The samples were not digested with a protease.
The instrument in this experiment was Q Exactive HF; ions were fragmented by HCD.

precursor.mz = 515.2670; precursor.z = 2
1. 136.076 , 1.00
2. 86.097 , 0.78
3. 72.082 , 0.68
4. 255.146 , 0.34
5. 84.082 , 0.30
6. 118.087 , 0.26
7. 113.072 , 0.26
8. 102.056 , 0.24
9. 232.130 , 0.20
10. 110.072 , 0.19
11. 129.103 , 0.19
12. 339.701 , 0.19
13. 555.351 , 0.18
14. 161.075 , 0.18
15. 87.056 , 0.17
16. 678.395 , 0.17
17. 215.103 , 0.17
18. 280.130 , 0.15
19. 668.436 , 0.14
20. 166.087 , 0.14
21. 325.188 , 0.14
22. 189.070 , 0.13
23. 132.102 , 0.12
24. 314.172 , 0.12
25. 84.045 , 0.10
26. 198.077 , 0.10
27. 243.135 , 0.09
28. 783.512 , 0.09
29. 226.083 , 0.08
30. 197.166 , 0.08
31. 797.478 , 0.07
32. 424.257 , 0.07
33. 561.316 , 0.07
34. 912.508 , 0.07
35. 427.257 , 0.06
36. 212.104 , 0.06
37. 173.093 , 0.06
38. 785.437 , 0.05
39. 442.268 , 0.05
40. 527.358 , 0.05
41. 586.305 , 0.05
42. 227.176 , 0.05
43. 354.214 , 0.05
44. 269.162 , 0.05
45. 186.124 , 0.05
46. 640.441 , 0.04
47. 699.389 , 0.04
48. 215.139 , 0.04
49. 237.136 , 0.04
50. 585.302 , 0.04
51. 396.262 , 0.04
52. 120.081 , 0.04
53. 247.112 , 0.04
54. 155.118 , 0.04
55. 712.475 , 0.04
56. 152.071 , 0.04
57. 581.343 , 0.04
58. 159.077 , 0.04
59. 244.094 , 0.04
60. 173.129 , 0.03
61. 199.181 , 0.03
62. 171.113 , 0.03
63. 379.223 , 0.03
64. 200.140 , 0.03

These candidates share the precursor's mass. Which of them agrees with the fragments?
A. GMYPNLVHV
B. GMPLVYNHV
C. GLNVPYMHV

Best fit: A
Per candidate, the matched b and y ions number 7 for A, 3 for B and 3 for C.

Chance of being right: 99%
Identified fragments: 72.082 = immonium V, 86.097 = immonium L/I, 87.056 = immonium N, 110.072 = immonium H, 118.087 = y1+, 136.076 = immonium Y, 161.075 = a2+, 189.070 = b2+, 212.104 = internal PN, 237.136 = y2-H2O+, 255.146 = y2+, 325.188 = internal PNL, 339.701 = y6++, 354.214 = y3+, 424.257 = internal PNLV, 561.316 = internal PNLVH, 581.343 = y5+, 678.395 = y6+